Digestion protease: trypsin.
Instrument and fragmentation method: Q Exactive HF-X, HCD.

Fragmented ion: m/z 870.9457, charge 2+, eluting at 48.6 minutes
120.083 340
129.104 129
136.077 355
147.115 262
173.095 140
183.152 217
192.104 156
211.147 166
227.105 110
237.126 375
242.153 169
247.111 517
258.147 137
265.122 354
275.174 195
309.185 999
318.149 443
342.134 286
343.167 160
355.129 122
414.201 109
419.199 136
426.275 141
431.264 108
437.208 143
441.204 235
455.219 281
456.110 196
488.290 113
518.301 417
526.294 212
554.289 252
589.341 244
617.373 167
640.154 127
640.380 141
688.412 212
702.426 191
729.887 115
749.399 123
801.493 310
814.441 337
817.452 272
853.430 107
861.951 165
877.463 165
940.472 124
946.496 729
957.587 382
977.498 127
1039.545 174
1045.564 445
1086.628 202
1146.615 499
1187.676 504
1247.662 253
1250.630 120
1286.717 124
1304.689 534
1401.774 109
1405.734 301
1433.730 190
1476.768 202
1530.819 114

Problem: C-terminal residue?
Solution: K = lysine.

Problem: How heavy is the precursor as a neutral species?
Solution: M = (m/z − 1.00728) × 2 = 1739.877 Da.

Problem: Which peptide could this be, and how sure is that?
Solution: YTATGTTVEEAVSNGLK
Reliability: 99%
Alternative assignments: n/a

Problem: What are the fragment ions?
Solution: 129.104: y1-18, 136.077: immonium Y, 147.115: y1, 173.095: internal-TA, 237.126: a2, 247.111: b2-18, 258.147: internal-AVS, 265.122: b2, 318.149: b3-18, 419.199: b4-18, 431.264: y4, 437.208: b4, 518.301: y5, 617.373: y6, 688.412: y7, 729.887: y15-18^2, 817.452: y8, 861.951: p-18^2, 946.496: y9, 1045.564: y10, 1146.615: y11, 1247.662: y12, 1304.689: y13, 1405.734: y14, 1476.768: y15
Probably mixed in: LPEDVTEGVVITNVQK, charge 2, m/z 870.99; its peaks: 211.147: b2, 275.174: y2, 455.219: b4, 488.290: y4, 554.289: b5, 589.341: y5, 702.426: y6, 801.493: y7, 940.472: b9, 957.587: y9, 1039.545: b10, 1086.628: y10, 1187.676: y11, 1401.774: y13, 1530.819: y14